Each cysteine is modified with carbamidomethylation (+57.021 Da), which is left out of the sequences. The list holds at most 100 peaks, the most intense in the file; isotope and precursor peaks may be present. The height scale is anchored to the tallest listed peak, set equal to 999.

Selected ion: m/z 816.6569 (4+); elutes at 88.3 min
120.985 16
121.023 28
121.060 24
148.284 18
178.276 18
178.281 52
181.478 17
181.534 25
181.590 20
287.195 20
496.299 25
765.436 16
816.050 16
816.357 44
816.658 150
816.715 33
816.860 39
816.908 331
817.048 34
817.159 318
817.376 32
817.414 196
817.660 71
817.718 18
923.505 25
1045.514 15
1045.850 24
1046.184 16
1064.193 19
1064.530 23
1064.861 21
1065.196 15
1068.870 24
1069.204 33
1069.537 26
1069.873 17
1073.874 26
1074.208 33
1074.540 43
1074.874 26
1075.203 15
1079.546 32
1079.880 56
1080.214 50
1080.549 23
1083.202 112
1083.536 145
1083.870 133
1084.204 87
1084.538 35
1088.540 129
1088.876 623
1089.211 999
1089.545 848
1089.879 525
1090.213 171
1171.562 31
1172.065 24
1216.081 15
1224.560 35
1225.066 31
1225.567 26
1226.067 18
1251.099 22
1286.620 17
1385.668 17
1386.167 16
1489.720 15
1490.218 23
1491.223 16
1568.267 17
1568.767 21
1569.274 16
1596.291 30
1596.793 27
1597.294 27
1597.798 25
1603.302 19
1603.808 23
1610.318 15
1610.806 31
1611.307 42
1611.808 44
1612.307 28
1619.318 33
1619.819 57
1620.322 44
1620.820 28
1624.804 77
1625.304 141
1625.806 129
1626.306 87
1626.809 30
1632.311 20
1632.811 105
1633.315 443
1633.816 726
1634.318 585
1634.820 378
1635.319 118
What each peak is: 287.20 (z2); 496.30 (c5); 765.44 (c8); 816.66 (prec^4+); 816.91 (prec^4+ M+1); 817.16 (prec^4+ M+2); 817.41 (prec^4+ M+3); 923.51 (c10); 1045.51 (c29^3+); 1045.85 (c29^3+ M+1); 1046.18 (c29^3+ M+2); 1064.19 (z29^3+); 1064.53 (z29^3+ M+1); 1064.86 (z29^3+ M+2); 1065.20 (z29^3+ M+3); 1088.54 (prec^3+); 1171.56 (z20^2+); 1172.07 (z20^2+ M+1); 1489.72 (c28^2+); 1490.22 (c28^2+ M+1); 1632.31 (prec^2+)
Candidate: GRPAPTPAASQPPPQPEMPDLSHLTEEERK
Certainty: highly likely
Modified residues: none
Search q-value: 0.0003
Observed mass: 3262.598 Da
Residues the ladder does not order: R2-P5, T6-A8, A9-S10, Q11-E28

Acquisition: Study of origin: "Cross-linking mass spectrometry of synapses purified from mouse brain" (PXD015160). Sampled organism(s): Mus musculus. Proteolysis: trypsin. MS/MS on LTQ Orbitrap, fragmentation by ETD.